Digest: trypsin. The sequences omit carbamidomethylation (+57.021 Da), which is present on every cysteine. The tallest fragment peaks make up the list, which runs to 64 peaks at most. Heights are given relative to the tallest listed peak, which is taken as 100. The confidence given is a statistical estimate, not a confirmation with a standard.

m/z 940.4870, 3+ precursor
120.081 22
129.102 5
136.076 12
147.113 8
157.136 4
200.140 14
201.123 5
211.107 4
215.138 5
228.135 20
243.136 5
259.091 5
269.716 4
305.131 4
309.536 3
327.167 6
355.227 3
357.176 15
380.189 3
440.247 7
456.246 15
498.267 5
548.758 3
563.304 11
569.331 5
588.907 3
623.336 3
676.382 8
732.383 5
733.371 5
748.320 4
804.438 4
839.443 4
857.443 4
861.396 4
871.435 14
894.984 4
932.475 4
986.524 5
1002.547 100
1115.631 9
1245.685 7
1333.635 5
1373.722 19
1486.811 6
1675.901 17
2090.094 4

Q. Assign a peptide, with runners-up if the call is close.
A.
1) NLEVLNFFNNQIEELPTQISSLQ(deam)K 95%

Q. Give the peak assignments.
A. y1 147.11, y5 563.30, y6 676.38, y7 804.44, y9 1002.55, y10 1115.63, y12 1373.72, y13 1486.81, b2 228.14, b3 357.18, b4 456.25, b5 569.33, b11 1333.64, y1-H2O 129.10, b2-NH3 211.11, a2 200.14, int(IS) 201.12, int(LE-CO) 215.14, int(LE) 243.14, int(EE) 259.09, int(PTQ) 327.17, imm. F 120.08

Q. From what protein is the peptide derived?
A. Ras suppressor protein 1 (RSU1, Q15404), residues 64 to 87.

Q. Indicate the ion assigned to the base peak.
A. For m/z 1002.547, the assignment is y9: the last 9 residues (PTQISSLQK), charge 1+.

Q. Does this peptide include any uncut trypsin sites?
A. None.